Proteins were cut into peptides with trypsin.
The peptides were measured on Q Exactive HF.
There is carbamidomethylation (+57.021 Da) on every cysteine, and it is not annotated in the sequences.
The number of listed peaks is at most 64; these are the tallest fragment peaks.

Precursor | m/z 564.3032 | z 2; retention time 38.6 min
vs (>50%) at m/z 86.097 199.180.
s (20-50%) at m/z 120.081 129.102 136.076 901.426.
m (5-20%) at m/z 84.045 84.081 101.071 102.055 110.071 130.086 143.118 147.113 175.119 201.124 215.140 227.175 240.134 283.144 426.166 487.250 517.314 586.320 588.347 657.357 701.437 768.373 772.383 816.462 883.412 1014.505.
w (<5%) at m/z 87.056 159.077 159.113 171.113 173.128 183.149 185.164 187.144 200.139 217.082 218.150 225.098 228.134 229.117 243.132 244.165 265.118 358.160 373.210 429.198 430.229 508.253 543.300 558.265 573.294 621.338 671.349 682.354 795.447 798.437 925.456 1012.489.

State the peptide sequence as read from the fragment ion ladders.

With m/z 564.3032 and charge 2+, the precursor has a neutral mass of 1126.592 Da.

For the y series, read from the C-terminus and start from water plus a proton (19.018):
y1 147.113: +128.095 = K
y3 373.210: +226.097 = a gap that may be E + P (this step gives no order)
y4 430.229: +57.019 = G
y5 487.250: +57.021 = G
y6 586.320: +99.070 = V
y7 657.357: +71.037 = A
y8 772.383: +115.026 = D
y9 901.426: +129.043 = E
y10 1014.505: +113.079 = L/I
What remains between the final y ion and the whole peptide (MH+)? 113.09 = L/I

Combined: LLEDAVGG{226.097}K. These steps give only the mass of each gap. I and L are not distinguished.

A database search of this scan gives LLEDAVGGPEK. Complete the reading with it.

226.097 = PE (calculated 226.095)
Whole peptide: calculated 1126.587 Da, measured 1126.592.

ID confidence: 99%
Annotated peaks: y1 = 147.11; y3 = 373.21; y4 = 430.23; y5 = 487.25; y6 = 586.32; y7 = 657.36; y8 = 772.38; y9 = 901.43; y10 = 1014.51; b2 = 227.18; y1-H2O = 129.10; y1-NH3 = 130.09; y9-H2O = 883.41; a2 = 199.18; AV-CO internal = 143.12; AV internal = 171.11; LE-CO internal = 215.14; AVG internal = 228.13; LE internal = 243.13; LED internal = 358.16; LEDA internal = 429.20; imm. E-H2O = 84.05; imm. K-NH3 = 84.08; imm. L/I = 86.10; imm. E = 102.06